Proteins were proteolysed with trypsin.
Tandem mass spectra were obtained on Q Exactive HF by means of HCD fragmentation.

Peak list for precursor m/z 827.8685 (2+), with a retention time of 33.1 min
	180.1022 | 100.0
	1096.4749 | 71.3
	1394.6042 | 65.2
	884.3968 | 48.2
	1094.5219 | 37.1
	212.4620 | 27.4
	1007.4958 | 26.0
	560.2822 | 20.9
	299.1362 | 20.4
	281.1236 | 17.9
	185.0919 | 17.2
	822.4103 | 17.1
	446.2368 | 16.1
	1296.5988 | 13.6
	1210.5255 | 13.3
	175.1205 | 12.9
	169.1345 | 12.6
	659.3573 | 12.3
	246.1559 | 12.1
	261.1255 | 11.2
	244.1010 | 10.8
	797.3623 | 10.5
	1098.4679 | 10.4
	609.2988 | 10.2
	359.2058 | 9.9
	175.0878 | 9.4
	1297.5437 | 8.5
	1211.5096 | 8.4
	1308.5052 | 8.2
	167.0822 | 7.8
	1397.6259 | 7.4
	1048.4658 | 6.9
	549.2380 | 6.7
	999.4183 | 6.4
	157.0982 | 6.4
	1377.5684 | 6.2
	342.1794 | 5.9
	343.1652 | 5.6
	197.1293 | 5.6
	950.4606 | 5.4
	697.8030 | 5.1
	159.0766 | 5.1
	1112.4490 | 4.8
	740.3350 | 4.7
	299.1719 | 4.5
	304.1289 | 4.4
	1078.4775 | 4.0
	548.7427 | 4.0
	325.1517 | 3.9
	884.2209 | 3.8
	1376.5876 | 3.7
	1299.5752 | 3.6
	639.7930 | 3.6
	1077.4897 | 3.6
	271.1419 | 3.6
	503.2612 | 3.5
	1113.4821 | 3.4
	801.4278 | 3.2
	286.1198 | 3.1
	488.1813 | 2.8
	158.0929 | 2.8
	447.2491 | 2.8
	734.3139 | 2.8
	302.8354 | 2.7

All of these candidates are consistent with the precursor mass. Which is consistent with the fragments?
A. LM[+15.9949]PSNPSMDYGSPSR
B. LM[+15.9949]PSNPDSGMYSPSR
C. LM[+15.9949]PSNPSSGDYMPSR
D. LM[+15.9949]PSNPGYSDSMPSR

Option B: LM[+15.9949]PSNPDSGMYSPSR. For the b and y ions, the match counts are 12 for A, 15 for B, 10 for C and 10 for D.

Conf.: 90%
Annotated peaks: 1096.4749 y10, 1394.6042 y13, 884.3968 y8, 299.1362 internal PSN, 281.1236 internal PSN-H2O, 446.2368 y4, 1210.5255 y11, 175.1205 y1, 261.1255 b2, 797.3623 y7, 609.2988 y5, 359.2058 y3, 1297.5437 y12, 999.4183 y9, 1377.5684 y13-NH3, 342.1794 y3-NH3, 197.1293 b2-CH4SO, 697.8030 y13^2+, 740.3350 y6, 1078.4775 y10-H2O, 548.7427 y10^2+, 1376.5876 y13-H2O, 488.1813 internal PDSGM, 158.0929 y1-NH3